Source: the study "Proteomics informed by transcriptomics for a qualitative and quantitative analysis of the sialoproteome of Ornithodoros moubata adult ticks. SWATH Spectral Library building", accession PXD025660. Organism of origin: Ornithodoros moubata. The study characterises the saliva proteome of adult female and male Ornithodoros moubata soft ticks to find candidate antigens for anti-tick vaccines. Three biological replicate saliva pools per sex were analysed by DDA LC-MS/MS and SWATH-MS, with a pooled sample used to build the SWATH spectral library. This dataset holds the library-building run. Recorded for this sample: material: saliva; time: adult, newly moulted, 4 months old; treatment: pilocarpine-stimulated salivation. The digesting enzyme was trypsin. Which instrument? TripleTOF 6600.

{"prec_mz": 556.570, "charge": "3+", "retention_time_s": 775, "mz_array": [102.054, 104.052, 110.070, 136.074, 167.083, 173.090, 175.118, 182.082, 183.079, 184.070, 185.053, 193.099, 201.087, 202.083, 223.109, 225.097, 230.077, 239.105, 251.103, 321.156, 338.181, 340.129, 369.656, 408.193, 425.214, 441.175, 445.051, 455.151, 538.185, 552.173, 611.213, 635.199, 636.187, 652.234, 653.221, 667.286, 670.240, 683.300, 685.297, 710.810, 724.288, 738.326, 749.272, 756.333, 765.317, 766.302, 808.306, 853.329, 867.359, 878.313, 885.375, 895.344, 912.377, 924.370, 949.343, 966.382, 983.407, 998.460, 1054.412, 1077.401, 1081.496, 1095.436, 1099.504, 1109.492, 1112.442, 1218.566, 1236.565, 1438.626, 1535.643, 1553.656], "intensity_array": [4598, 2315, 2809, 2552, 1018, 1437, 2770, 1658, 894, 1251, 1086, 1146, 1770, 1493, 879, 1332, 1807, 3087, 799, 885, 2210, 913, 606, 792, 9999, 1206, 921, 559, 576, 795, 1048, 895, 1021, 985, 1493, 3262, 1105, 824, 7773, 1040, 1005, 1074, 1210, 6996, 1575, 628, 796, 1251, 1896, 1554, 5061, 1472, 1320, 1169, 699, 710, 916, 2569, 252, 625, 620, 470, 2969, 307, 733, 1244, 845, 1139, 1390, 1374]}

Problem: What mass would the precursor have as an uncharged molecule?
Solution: Subtract 1.00728 from the m/z and multiply the result by 3: 1666.688 Da.

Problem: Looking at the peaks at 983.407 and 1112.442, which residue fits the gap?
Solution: A residue mass of 129.043, that of glutamate (E), matches the observed gap of 129.035.

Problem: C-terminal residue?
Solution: Arginine [R].

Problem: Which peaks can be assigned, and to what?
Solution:
y1 +R	175.12
y2 +Y	338.18
y3 +S	425.21
y5 +EM	685.30
y6 +A	756.33
y7 +E	885.38
y8 +L	998.46
y9 +T	1099.50
y10 +H	1236.57
y12 +DS	1438.63
y13 +D	1553.66
b2 +ND	230.08
b6	670.24
b8 +LE	912.38
b9 +A	983.41
b10 +E	1112.44
y2-17	321.16
y5-18	667.29
y6-18	738.33
y7-18	867.36
y9-18	1081.50
y10-18	1218.57
y12-18^2	710.81
y13-18	1535.64
b5-17	552.17
b6-18	652.23
b6-17	653.22
b7-18	765.32
b7-17	766.30
b8-17	895.34
b9-17	966.38
a2	202.08
int(EA-28)	173.09
int(EA-18)	183.08
int(EA)	201.09
int(SY-28)	223.11
int(SH)	225.10
int(SY)	251.10
int(DSH)	340.13
int(DSHT)	441.18
int(DDSH)	455.15
E immonium	102.05
M immonium	104.05
H immonium	110.07
Y immonium	136.07

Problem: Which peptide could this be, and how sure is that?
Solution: NDDSHTLEAEMSYR (confidence 0.99)